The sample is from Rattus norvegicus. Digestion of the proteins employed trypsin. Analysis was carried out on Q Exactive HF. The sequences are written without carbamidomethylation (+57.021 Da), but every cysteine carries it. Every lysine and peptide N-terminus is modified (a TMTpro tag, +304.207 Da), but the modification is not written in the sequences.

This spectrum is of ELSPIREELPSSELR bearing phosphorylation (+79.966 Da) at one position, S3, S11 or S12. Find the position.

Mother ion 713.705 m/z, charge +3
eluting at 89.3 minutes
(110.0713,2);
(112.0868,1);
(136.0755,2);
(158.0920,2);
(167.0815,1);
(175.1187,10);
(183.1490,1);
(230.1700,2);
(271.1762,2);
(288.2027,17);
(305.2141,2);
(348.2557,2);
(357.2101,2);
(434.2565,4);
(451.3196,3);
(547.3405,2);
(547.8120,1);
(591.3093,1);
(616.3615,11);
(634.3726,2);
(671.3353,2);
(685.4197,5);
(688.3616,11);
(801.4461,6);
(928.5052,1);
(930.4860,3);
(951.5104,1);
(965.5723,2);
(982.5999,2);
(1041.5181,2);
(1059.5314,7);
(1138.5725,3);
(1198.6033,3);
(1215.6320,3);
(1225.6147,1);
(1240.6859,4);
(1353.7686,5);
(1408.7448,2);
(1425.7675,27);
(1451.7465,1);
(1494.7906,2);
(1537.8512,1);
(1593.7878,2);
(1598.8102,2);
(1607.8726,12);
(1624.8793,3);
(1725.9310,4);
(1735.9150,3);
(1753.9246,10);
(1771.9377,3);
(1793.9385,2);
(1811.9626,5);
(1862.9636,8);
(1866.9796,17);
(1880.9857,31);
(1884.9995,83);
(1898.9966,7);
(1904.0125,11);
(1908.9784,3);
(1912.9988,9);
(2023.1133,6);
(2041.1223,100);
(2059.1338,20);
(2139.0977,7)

y6 at 688.3616, y9 at 1059.5314 and y12 at 1425.7675 can be explained by S3 but not by S11. y6 at 688.3616, y9 at 1059.5314 and y12 at 1425.7675 can be matched with the modification on S3, but not with it on S12. ELS[Phospho]PIREELPSSELR, modified at S3.

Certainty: 99%
Fragment matches: 1425.77 -> y12, 288.20 -> y2, 1607.87 -> y14-H3PO4, 616.36 -> b3-H3PO4, 688.36 -> y6, 175.12 -> y1, 1753.92 -> b13-H3PO4, 2139.10 -> precursor, 1059.53 -> y9, 801.45 -> y7, 1353.77 -> b9-H3PO4, 434.26 -> b1, 1240.69 -> b8-H3PO4, 1215.63 -> y10, 1624.88 -> b12-H3PO4, 1198.60 -> y10-NH3, 930.49 -> y8, 1494.79 -> y13-H3PO4, 982.60 -> b6-H3PO4, 1408.74 -> y12-NH3, 1041.52 -> y9-H2O, 671.34 -> y6-NH3, 271.18 -> y2-NH3, 305.21 -> cleaved tag, 547.34 -> b2, 158.09 -> y1-NH3, 112.09 -> immonium R-NH3, 1451.75 -> b9, 1537.85 -> b11-H3PO4, 591.31 -> y5